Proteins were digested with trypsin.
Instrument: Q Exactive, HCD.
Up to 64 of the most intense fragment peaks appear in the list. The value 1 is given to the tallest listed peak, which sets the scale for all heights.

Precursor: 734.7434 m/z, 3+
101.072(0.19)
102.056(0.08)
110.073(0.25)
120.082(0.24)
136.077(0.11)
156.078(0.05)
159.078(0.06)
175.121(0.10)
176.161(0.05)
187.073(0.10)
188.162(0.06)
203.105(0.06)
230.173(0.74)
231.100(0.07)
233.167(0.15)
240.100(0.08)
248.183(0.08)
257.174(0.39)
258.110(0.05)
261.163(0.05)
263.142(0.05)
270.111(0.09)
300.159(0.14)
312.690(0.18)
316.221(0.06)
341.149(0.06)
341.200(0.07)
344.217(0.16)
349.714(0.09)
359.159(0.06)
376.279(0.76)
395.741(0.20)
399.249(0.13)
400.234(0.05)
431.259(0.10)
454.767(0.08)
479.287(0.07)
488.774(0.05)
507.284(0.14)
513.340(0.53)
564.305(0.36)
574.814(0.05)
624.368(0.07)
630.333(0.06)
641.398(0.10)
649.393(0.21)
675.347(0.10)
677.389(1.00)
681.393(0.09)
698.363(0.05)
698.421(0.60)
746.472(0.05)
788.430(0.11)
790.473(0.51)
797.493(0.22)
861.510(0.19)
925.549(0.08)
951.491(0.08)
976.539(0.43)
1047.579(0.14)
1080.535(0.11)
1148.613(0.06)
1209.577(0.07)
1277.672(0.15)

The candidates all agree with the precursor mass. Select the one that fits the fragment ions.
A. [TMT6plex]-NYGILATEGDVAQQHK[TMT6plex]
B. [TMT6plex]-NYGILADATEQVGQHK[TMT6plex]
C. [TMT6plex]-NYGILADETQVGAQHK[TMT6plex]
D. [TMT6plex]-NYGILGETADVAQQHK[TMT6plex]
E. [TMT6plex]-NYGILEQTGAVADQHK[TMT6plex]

B, peptide [TMT6plex]-NYGILADATEQVGQHK[TMT6plex]. Matches (b and y ions) = 11 for A, 18 for B, 11 for C, 11 for D and 11 for E.

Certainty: 99%
Peak identities: 376.279: y_1+; 513.340: y_2+; 257.174: y_2++; 641.398: y_3+; 698.421: y_4+; 349.714: y_4++; 797.493: y_5+; 399.249: y_5++; 925.549: y_6+; 344.217: b_1+; 507.284: b_2+; 564.305: b_3+; 677.389: b_4+; 790.473: b_5+; 861.510: b_6+; 976.539: b_7+; 1047.579: b_8+; 1277.672: b_10+; 624.368: y_3-NH3+; 312.690: y_3-NH3++; 681.393: y_4-NH3+; 341.200: y_4-NH3++; 454.767: y_6-NH3++; 698.363: y_11-NH3++; 316.221: a_1+; 479.287: a_2+; 649.393: a_4+; 159.078: int(AD-CO); 187.073: int(AD); 203.105: int(TE-CO); 231.100: int(TE); 240.100: int(EQ-H2O); 258.110: int(EQ); 300.159: int(LAD); 341.149: int(TEQ-H2O); 359.159: int(TEQ); 101.072: imm(Q); 102.056: imm(E); 110.073: imm(H); 136.077: imm(Y); 230.173: whole tag